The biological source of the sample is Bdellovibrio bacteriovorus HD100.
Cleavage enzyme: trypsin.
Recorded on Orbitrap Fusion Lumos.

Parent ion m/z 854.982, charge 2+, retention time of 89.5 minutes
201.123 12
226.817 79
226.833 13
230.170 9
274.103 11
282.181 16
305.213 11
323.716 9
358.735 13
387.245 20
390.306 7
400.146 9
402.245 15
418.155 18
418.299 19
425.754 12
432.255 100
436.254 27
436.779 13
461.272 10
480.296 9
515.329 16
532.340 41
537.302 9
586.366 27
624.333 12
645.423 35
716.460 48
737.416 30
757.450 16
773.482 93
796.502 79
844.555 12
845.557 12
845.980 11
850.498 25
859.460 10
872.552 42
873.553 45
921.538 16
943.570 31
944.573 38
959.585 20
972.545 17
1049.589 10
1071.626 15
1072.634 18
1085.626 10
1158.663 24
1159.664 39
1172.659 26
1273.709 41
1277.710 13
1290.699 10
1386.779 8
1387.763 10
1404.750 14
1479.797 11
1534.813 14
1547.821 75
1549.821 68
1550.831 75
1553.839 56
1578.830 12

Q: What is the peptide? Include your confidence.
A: [+304.2071]-MTSLLAQIDSLGR [confident]

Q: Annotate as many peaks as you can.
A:
432.255 → y4
1273.709 → y12
737.416 → b4
436.254 → b1
1172.659 → y11
850.498 → b5
972.545 → y9
921.538 → b6
1277.710 → b9
624.333 → b3
845.980 → prec-H2O^2+
305.213 → whole tag
859.460 → y8
1049.589 → b7
1085.626 → y10
537.302 → b2
Likely also present: [+304.2071]-LNLAGVSGSADLSQFPIALVQR (3+), giving y3 402.245, y4 515.329, b2 532.340, y5 586.366, b3 645.423, b4 716.460, b5 773.482, y7 796.502, b6 872.552, y8 943.570, b7 959.585, y9 1071.626, y10 1158.663